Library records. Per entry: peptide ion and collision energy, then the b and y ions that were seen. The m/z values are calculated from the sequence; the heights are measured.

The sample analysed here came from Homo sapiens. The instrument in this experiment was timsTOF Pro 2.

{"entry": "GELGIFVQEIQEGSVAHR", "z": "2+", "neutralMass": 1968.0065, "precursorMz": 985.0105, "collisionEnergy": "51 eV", "mz": [470.26, 626.34, 755.38, 996.52, 1253.62], "intensity": [75, 58, 68, 48, 100], "ann": ["b5", "y6", "y7", "y9", "y11"]}

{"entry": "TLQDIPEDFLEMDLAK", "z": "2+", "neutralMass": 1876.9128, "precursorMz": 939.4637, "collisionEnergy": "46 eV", "mz": [215.14, 343.20, 446.26, 458.22, 571.31, 577.30, 668.36, 706.34, 797.40, 819.43, 966.50, 1081.52, 1307.62, 1420.70, 1535.73], "intensity": [32, 17, 22, 100, 15, 12, 18, 9, 4, 17, 19, 9, 38, 15, 2], "ann": ["b2", "b3", "y4", "b4", "b5", "y5", "b6", "y6", "b7", "y7", "y8", "y9", "y11", "y12", "y13"]}

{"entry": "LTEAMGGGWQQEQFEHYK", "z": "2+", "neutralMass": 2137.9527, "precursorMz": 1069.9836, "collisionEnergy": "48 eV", "mz": [310.18, 447.24, 576.28, 723.35, 851.40, 980.45, 1236.56, 1288.56, 1422.64, 1593.71], "intensity": [55, 34, 75, 80, 100, 76, 76, 16, 51, 50], "ann": ["y2", "y3", "y4", "y5", "y6", "y7", "y9", "b12", "y10", "y13"]}

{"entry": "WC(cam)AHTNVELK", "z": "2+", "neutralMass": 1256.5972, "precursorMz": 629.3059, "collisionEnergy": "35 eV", "mz": [260.20, 347.12, 389.24, 418.15, 488.31, 555.21, 602.35, 656.26, 703.40, 770.30, 840.46, 869.37, 911.49, 998.41, 1071.53, 1111.50], "intensity": [37, 88, 37, 61, 36, 16, 39, 43, 43, 51, 64, 69, 100, 93, 92, 22], "ann": ["y2", "b2", "y3", "b3", "y4", "b4", "y5", "b5", "y6", "b6", "y7", "b7", "y8", "b8", "y9", "b9"]}

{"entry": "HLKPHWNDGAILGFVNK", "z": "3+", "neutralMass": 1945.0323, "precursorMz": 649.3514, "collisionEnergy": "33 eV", "mz": [251.15, 261.16, 400.22, 457.24, 476.30, 514.76, 543.27, 564.31, 578.79, 613.36, 635.33, 677.40, 720.38, 790.48, 843.45, 848.45, 861.52, 904.99, 918.54, 1033.57, 1147.61, 1156.56, 1269.65], "intensity": [77, 62, 78, 32, 35, 71, 68, 5, 100, 53, 44, 35, 96, 56, 42, 47, 40, 86, 71, 53, 47, 51, 19], "ann": ["b2", "y2", "b6²⁺", "b7²⁺", "b4", "b8²⁺", "b9²⁺", "y5", "b10²⁺", "b5", "b11²⁺", "y6", "b13²⁺", "y7", "b15²⁺", "y15²⁺", "y8", "y16²⁺", "y9", "y10", "y11", "b10", "b11"]}

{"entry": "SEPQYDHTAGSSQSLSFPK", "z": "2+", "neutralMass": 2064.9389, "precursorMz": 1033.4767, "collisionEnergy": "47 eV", "mz": [244.17, 720.28, 958.39, 1037.53, 1108.56, 1624.76], "intensity": [100, 54, 39, 40, 34, 6], "ann": ["y2", "b6", "b8", "y10", "y11", "y15"]}

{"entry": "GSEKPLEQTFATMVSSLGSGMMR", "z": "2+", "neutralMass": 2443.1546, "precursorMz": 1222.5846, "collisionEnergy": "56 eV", "mz": [638.27, 741.38, 925.42, 970.48, 1024.49, 1117.55, 1188.59, 1703.79], "intensity": [73, 45, 33, 75, 100, 41, 71, 66], "ann": ["y6", "b7", "y9", "b9", "y10", "b10", "b11", "y16"]}

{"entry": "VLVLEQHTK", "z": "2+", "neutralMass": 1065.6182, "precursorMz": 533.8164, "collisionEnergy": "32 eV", "mz": [213.16, 385.22, 513.28, 642.32, 755.40, 854.47, 967.56], "intensity": [39, 67, 61, 72, 100, 27, 35], "ann": ["b2", "y3", "y4", "y5", "y6", "y7", "y8"]}

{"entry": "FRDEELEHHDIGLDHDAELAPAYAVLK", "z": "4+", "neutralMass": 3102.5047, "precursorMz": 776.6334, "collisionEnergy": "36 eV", "mz": [260.20, 304.18, 359.27, 381.23, 548.25, 593.37, 597.27, 654.78, 677.29, 711.33, 739.84, 761.46, 832.49, 853.89, 898.48, 919.42, 922.42, 945.58, 956.00, 1024.53, 1056.47, 1074.62, 1079.97, 1145.66, 1172.04, 1373.13], "intensity": [61, 50, 40, 54, 29, 25, 68, 57, 43, 100, 53, 95, 86, 53, 83, 29, 75, 50, 36, 14, 16, 37, 36, 33, 46, 15], "ann": ["y2", "b2", "y3", "y7²⁺", "b4", "y5", "b9²⁺", "b10²⁺", "b5", "b11²⁺", "b12²⁺", "y7", "y8", "b14²⁺", "y17²⁺", "b7", "b15²⁺", "y9", "y18²⁺", "y19²⁺", "b8", "y10", "b18²⁺", "y11", "b20²⁺", "b24²⁺"]}

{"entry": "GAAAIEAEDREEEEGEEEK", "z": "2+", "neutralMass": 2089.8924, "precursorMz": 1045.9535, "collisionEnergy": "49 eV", "mz": [271.14, 405.20, 591.26, 720.30, 828.37, 849.35, 1263.53, 1371.60, 1378.56, 1578.64], "intensity": [53, 78, 100, 67, 45, 38, 32, 54, 41, 50], "ann": ["b4", "y3", "y5", "y6", "b9", "y7", "y10", "b13", "y11", "y13"]}